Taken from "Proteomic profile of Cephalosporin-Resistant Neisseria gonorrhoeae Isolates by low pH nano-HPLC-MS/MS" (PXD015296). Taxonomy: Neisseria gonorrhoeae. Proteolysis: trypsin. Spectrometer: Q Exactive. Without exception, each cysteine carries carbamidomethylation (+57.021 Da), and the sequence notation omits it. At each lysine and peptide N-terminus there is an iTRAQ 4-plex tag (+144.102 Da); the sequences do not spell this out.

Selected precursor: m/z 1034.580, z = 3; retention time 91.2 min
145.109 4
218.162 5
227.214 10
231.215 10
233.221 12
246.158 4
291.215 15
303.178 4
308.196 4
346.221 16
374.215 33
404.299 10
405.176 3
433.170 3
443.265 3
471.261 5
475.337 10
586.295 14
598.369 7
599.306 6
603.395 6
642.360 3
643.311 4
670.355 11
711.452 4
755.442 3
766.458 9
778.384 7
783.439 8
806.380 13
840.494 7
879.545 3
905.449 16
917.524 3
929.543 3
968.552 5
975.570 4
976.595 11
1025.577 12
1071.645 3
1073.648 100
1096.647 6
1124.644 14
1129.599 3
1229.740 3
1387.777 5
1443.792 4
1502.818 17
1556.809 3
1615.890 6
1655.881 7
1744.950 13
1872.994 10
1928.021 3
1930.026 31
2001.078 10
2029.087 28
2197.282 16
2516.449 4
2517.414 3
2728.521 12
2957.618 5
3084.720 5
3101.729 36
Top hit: TGAPDGYVPLKDLEQGVPPLYQAIK, 99%
PTMs: only the fixed ones
Formula: C135[13C]9H229N32[15N]3O40
Matched intensity: 79%
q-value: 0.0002
Precursor neutral mass: 3100.718 Da
Residues the ladder does not order: P4-D5, P9-K11
Fragment assignments:
- 1073.648: y8
- 3101.729: prec
- 374.215: b3
- 1930.026: b16
- 2029.087: b17
- 1502.818: b12
- 2197.282: y17
- 346.221: a3
- 905.449: b8
- 291.215: y1
- 586.295: b5
- 1744.950: b14
- 806.380: b7
- 2728.521: y22
- 976.595: y7
- 670.355: PPLYQA internal
- 475.337: y3
- 1872.994: b15
- 2001.078: a17
- 404.299: y2
- 766.458: y5
- 778.384: a7
- 598.369: PLKD internal
- 840.494: PLKDLE internal
- 603.395: y4
- 1615.890: b13
- 471.261: PPLY internal
- 1387.777: b11
- 218.162: a1
- 2516.449: y20
- 308.196: PPL internal
- 643.311: b6
- 145.109: cleaved tag
- 246.158: b1
- 303.178: b2
- 711.452: PLKDL internal
- 1229.740: y10
- 433.170: PDGY internal
- 879.545: y6